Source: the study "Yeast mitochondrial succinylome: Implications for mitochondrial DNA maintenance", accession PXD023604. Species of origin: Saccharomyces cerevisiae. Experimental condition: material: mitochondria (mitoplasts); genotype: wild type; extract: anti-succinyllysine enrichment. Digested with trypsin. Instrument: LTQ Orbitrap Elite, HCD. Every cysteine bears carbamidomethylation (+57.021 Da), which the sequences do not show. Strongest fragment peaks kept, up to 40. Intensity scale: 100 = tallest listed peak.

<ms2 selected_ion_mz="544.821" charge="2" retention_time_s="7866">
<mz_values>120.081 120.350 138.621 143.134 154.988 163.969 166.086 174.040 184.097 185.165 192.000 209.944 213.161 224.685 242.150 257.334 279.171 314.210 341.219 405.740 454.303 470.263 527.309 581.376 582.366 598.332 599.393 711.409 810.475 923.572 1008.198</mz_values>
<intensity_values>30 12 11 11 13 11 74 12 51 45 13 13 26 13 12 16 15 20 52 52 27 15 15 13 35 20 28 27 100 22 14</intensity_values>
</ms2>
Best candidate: VIQLQK[Succinyl]IF (confidence 90%)
Explained intensity: 59%
Backbone bonds with an ion: 6 of 7
Protein: Cytochrome c oxidase subunit 7, mitochondrial (COX7, P10174)
Residues: 5-12
Precursor neutral mass: 1087.627 Da
Termini: one end was not made by the enzyme
Interpreted peaks: 120.081 = imm F, 166.086 = y1, 185.165 = a2, 213.161 = b2, 242.150 = int IQ, 279.171 = y2, 341.219 = b3, 405.740 = b6(2+), 454.303 = b4, 470.263 = int LQK[Succinyl], 582.366 = b5, 810.475 = b6